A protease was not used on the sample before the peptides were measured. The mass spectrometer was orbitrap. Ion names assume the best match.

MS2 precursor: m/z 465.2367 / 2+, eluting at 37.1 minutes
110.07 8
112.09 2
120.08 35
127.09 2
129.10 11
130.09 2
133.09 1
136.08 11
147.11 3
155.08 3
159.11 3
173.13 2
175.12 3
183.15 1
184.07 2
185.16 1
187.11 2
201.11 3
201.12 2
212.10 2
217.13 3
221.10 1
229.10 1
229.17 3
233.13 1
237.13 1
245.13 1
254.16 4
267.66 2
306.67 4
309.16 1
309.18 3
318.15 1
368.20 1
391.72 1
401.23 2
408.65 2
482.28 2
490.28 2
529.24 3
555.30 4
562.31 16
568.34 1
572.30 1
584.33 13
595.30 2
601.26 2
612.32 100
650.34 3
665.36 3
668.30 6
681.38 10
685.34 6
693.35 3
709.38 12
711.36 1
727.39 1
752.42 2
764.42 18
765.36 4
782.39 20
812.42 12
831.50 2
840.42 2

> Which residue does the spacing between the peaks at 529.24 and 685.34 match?
A difference of 156.10 is observed; it matches arginine (R), residue mass 156.10.

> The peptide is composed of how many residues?
It has 9 residues.

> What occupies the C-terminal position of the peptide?
Alanine, symbol A.

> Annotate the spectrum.
221.10,y(2)+ +MA
318.15,y(3)+ +P
529.24,y(6)+ +PGG
685.34,y(7)+ +R
782.39,y(8)+ +P
245.13,b(2)+ +FP
401.23,b(3)+ +R
555.30,b(5)+ +PG
612.32,b(6)+ +G
306.67,b(6)++
709.38,b(7)+ +P
840.42,b(8)+ +M
595.30,b(6)-NH3+
217.13,a(2)+
584.33,a(6)+
681.38,a(7)+
812.42,a(8)+
127.09,internal PG-CO
155.08,internal PG
201.11,internal PM-CO
212.10,internal PGG
229.10,internal PM
254.16,internal PR
309.16,internal PGGP
368.20,internal RPGG
562.31,internal PRPGGP
112.09,R-NH3 immonium
120.08,F immonium

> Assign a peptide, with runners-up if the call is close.
FPRPGGPMA
Probability: 99%

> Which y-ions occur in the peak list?
y2, y3, y6, y7 and y8.

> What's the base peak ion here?
m/z 612.32 represents b(6)+, namely the first 6 residues (FPRPGG), charge 1+.

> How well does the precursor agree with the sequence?
Calculated m/z: 465.2367; error: -0.1 ppm.